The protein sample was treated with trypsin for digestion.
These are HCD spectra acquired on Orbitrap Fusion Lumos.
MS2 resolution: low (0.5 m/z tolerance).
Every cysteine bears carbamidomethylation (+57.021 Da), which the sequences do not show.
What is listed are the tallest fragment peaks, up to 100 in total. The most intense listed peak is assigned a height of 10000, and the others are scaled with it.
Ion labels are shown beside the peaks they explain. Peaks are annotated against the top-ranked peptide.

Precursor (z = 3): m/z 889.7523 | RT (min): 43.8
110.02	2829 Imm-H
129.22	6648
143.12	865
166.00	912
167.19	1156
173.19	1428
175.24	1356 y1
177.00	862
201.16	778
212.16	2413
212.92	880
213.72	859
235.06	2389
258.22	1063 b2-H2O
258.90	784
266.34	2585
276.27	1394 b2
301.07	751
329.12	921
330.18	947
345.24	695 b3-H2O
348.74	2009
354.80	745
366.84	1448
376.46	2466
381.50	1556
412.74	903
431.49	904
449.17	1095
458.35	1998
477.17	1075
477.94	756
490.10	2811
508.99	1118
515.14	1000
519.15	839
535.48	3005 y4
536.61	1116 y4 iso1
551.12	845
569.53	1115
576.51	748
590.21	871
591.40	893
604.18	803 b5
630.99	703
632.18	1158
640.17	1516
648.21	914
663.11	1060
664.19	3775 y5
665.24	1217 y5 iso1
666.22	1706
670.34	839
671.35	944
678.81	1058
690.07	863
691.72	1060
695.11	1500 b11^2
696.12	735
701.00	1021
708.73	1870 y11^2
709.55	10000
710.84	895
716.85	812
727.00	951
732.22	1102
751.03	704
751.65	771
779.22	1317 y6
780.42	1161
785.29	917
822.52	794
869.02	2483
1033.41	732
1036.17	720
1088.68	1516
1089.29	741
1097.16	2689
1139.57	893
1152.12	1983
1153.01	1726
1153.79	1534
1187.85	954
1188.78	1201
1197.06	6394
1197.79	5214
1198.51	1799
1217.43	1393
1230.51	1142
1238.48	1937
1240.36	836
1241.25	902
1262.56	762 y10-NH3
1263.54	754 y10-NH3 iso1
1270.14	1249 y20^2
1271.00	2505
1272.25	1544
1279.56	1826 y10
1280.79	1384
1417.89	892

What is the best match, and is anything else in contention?
KM(ox)SIQEYELIHQDKEDESCLR (prob. 0.99)